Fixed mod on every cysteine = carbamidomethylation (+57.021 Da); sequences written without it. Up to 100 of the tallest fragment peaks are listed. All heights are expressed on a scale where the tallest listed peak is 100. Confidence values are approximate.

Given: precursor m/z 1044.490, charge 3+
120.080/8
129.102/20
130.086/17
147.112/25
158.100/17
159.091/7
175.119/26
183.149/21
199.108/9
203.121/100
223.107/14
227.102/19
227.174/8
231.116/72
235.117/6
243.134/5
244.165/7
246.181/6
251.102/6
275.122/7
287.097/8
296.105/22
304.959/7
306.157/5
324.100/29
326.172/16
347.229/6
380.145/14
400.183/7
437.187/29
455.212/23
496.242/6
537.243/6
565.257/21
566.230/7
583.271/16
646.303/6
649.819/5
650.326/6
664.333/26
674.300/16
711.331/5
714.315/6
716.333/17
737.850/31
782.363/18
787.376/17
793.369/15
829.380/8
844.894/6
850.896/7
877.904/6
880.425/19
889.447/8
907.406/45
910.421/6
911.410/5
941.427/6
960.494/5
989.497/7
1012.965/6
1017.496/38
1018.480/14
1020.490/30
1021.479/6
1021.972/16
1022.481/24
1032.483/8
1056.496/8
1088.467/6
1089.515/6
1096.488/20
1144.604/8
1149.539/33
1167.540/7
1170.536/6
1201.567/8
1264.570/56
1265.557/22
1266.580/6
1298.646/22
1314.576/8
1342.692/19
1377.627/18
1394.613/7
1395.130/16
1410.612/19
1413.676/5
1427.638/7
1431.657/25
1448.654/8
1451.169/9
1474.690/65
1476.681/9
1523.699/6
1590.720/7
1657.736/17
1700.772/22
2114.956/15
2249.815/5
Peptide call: MVIGENVHHPTSEPEPLDELNEVQMMR, high, 99%
Modifications: none
Chemical formula: C132H211N37O45S3
Calculated monoisotopic mass: 3130.4522 Da
Share of listed intensity explained: 54%
Bond coverage: 16 of 26
From protein: Uncharacterized protein CXorf49 homolog (Q9D454)
Position in protein: 177-203
Observed mass: 3130.448 Da
Stretches of unproven order: M1-V2, G4-H8, P10-E13, P14-E15, Q24-M25
Annotated peaks: y1 (175.119); int. PT (199.108); a2 (203.121); int. EP (227.102); b2 (231.116); int. HP (235.117); int. EL (243.134); int. HH (275.122); y2 (306.157); int. PLD (326.172); int. GENV (400.183); int. EPLD (455.212); y4 (565.257); y5 (664.333); b13^2+ (716.333); y12^2+ (737.850); y6 (793.369); b15^2+ (829.380); y14^2+ (850.896); b16^2+ (877.904); b8 (880.425); y7 (907.406); a9 (989.497); b9 (1017.496); y8 (1020.490); b19^2+ (1056.496); y9 (1149.539); y10 (1264.570); y11 (1377.627); y24^2+ (1394.613); b25^2+ (1413.676); b13 (1431.657); y25^2+ (1451.169); y12 (1474.690); b15 (1657.736); y14 (1700.772); y18 (2114.956)

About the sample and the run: Taxon: Mus musculus. The protease here was trypsin. Spectra were recorded on Q Exactive HF using HCD fragmentation.